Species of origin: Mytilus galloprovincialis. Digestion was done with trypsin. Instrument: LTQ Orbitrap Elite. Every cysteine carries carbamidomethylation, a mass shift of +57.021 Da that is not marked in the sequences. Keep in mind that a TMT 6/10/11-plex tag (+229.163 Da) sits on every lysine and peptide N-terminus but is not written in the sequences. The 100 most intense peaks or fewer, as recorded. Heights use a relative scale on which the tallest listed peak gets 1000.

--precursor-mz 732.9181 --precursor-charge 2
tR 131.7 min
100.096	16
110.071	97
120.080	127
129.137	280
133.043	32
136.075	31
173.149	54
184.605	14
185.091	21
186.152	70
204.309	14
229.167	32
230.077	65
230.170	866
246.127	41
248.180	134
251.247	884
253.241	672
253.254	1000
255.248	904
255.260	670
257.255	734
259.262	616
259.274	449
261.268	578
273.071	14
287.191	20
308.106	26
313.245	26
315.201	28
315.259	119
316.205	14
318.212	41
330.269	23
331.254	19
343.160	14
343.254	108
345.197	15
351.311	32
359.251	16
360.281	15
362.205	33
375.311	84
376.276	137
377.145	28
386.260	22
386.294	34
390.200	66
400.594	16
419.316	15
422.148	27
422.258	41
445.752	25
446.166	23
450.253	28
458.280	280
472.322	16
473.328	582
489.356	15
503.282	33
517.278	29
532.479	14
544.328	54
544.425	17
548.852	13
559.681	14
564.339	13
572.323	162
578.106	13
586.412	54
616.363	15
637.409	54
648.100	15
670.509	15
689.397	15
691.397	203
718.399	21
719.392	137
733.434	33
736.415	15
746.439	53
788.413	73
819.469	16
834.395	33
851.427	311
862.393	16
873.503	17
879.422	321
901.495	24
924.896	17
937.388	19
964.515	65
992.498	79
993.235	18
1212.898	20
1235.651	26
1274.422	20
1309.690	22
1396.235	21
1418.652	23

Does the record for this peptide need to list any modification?
None.

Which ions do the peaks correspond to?
y1 = 376.28, y2 = 473.33, y3 = 586.41, y4 = 746.44, b1 = 343.25, b2 = 458.28, b3 = 572.32, b4 = 719.39, b5 = 879.42, b6 = 992.50, y1-NH3 = 359.25, b5-NH3 = 862.39, a1 = 315.26, a3 = 544.33, a4 = 691.40, a5 = 851.43, a6 = 964.52, Imm-F = 120.08, Imm-C(cam) = 133.04, whole tag = 230.17, tag reporter = 129.14

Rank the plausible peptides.
LDNFCIPK, 99%